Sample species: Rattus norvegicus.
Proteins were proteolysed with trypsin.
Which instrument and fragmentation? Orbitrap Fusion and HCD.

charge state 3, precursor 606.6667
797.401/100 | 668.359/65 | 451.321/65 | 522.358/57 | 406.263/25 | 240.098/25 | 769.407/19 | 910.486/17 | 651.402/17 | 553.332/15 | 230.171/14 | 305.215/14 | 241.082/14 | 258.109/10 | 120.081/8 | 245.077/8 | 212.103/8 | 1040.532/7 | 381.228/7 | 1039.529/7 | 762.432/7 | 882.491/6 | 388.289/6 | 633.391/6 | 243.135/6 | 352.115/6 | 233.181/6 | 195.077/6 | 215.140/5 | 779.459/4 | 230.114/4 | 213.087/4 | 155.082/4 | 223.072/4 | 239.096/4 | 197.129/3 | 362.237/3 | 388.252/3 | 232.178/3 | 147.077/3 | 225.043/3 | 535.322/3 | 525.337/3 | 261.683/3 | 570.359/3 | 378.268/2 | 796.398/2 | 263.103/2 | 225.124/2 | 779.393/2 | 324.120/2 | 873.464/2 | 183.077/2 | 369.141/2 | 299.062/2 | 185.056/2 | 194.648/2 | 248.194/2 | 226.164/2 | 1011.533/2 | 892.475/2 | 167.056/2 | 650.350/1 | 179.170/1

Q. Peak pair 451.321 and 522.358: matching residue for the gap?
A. The match is alanine (A): gap 71.037, residue mass 71.037.

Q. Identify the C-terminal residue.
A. K, that is, lysine.

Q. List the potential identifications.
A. (tmtpro)-TFDELEQEAK(tmtpro)
Match confidence: 99%

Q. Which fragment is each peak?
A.
mz,ion
120.081,immonium F
215.140,int(EL-CO)
225.124,int(EL-H2O)
226.164,y1++
230.114,int(EQ-CO)
240.098,int(EQ-H2O)
243.135,int(EL)
245.077,int(DE)
258.109,int(EQ)
261.683,y2++
263.103,int(FD)
305.215,intact tag
378.268,a1+
381.228,y4-H2O++
406.263,b1+
451.321,y1+
522.358,y2+
525.337,a2+
535.322,b2-H2O+
553.332,b2+
633.391,y3-H2O+
650.350,b3-H2O+
651.402,y3+
668.359,b3+
762.432,y4-NH3+
769.407,a4+
779.393,b4-H2O+
779.459,y4+
797.401,b4+
882.491,a5+
892.475,b5-H2O+
910.486,b5+
1011.533,a6+
1039.529,b6+
1040.532,b6+ isotope

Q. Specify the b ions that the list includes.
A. b1, b2, b3, b4, b5 and b6.

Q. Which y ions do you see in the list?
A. y1, y2, y3 and y4.

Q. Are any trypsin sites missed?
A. Count: 0.